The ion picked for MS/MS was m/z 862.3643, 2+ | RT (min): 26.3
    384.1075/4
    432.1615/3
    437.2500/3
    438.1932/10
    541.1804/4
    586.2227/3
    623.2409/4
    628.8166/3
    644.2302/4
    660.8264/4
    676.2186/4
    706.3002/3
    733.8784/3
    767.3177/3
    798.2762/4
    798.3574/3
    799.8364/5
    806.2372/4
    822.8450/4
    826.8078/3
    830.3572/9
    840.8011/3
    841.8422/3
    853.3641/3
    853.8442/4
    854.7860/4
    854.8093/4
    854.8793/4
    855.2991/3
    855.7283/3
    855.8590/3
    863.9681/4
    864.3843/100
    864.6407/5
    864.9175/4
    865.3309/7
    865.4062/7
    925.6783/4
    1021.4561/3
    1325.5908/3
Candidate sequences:
- C[+57.0215]QDHQELDFISGM[+15.9949]K (confidence 0.50)
Identified fragments: 438.1932: y4+, 541.1804: b4+, 853.8442: parent-NH3++, 660.8264: y11++, 798.2762: b6+, 853.3641: parent-H2O++, 628.8166: y11-CH4SO++

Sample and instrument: The sample: organism: Macaca fascicularis; material: sperm. Proteins were cut into peptides with trypsin. Acquired on timsTOF Pro.